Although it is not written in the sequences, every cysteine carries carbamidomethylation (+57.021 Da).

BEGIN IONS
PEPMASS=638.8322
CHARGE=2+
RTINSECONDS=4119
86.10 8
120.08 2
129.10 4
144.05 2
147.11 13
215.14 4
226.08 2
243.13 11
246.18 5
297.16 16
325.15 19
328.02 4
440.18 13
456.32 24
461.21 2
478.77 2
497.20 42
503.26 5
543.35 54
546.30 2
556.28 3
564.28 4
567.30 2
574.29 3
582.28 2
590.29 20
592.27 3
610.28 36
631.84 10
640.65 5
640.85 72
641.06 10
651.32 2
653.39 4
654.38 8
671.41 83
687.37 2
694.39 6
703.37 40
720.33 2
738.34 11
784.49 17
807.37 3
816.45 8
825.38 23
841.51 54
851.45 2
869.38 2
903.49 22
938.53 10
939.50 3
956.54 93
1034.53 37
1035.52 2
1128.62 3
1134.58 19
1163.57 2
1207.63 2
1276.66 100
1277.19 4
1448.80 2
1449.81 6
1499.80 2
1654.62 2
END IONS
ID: LEMSILSQEAR
Estimated confidence: confident
Error: +0.4 ppm
Matched intensity: 28%
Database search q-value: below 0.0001
Peak assignments:
immonium L/I	86.10
a2+	215.14
b2+	243.13
b4+	461.21
y4+	503.26
a5+	546.30
b5-H2O+	556.28
b5+	574.29
y10++	582.28
y5+	590.29
b6+	687.37
y6+	703.37
y7+	816.45
y8+	903.49
y9+	1034.53
y10+	1163.57
parent+	1276.66

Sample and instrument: Species sampled: Pseudomonas fluorescens. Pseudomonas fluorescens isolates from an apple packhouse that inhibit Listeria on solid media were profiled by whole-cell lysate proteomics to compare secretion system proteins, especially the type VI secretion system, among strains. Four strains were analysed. Digestion was done with trypsin. Measured on TripleTOF 6600.